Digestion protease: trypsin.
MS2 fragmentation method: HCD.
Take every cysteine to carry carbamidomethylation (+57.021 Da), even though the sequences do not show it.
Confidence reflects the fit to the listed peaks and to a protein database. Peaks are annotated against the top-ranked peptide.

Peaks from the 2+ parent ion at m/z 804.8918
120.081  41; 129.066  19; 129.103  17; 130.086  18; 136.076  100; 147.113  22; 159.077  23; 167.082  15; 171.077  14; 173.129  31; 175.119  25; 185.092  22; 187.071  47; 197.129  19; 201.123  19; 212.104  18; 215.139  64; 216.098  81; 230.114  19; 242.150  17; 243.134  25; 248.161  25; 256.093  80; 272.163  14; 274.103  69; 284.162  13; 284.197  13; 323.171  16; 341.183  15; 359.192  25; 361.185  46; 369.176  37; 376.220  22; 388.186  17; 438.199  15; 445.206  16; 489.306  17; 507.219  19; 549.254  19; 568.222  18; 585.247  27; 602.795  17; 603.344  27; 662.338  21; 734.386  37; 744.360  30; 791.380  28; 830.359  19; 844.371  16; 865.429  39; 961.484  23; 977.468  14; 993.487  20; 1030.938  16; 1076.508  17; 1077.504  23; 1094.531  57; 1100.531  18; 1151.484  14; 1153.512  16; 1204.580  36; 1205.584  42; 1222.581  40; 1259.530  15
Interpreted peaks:
y1-H2O	129.103
y1-NH3	130.086
y1	147.113
a2	159.077
int(SI-CO)	173.129
b2	187.071
int(SI)	201.123
int(QT-H2O)	212.104
int(QT)	230.114
int(IQ)	242.150
y2	248.161
b3-H2O	256.093
b3	274.103
y3-NH3	359.192
b4-H2O	369.176
y3	376.220
y4	489.306
y10-H2O^2+	602.795
y5	603.344
y6	734.386
b7	744.360
y7	865.429
y8	993.487
y9-NH3	1077.504
y9	1094.531
y10-H2O	1204.580
y10-H2O 13C	1205.584
Putative IDs:
1. DASIQTQMMNLQTK	0.99
Modified residues: none
Molecular formula: C65H113N19O24S2
Theoretical neutral mass: 1607.7647 Da
Precursor mass error: +2.7 ppm
Matched intensity: 47%
Backbone bonds with an ion: 11 of 13
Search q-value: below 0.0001
Observed mass: 1607.769 Da
Stretches of unproven order: D1-A2, I4-Q5